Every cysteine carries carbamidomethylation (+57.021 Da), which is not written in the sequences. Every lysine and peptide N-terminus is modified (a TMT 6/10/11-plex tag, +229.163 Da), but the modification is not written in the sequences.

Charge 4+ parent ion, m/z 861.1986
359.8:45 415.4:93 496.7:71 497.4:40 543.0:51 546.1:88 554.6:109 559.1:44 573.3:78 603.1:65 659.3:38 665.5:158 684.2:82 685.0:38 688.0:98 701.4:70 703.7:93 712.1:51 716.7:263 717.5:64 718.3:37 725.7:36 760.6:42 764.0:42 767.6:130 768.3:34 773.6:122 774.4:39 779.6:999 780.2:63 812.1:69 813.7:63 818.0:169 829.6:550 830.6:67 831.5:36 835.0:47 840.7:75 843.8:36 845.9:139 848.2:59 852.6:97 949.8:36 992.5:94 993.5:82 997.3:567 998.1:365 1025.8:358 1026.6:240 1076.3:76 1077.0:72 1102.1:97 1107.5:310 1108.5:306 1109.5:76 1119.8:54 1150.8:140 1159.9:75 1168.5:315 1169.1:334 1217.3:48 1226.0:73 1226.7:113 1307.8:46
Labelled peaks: 997.3 is y19++ | 1025.8 is y20++ +G | 1076.3 is y21++ +T | 1119.8 is y22++ +S | 1168.5 is y23++ +P | 779.6 is y23+++ | 573.3 is b3 +QSQ | 701.4 is b4 +Q | 829.6 is b5 +Q | 415.4 is b5++ | 992.5 is b6 +Y | 554.6 is b7++ +D | 684.2 is y20+++ or b4-NH3 | 1107.5 is b7 or b19++ | 830.6 is b5 isotope
Peptide call: QSQQQYDPSTGPPVQNAASLHTPLPQLPGR
Estimated confidence: 0.90
PTMs: only the fixed ones; Precursor mass error: +0.4 ppm; Share of listed intensity explained: 45%; Bonds covered: 9 of 29; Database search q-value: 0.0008; Source protein: E1A-binding protein p400 (EP400, Q96L91); Organism: Homo sapiens; Order taken from the database: Q1-Q3, P12-R30

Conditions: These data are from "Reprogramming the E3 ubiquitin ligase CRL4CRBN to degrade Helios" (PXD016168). The specimen is from Homo sapiens. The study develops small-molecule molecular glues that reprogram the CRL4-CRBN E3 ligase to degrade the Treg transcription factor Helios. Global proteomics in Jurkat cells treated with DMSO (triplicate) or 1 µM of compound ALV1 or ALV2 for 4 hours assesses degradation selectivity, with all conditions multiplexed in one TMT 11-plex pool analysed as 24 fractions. Sample conditions: run type: fraction series; strain: Jurkat; material: cells; health: T-cell acute lymphoblastic leukemia cell line; time: 4 hours; tmt channels: vehicle (DMSO) x3, ALV1 1 µM, ALV2 1 µM; fraction: 1. The digestion used trypsin. Mass spectrometer Orbitrap Fusion Lumos, fragmentation CID. Fragment masses are of low resolution, good to about 0.5 m/z.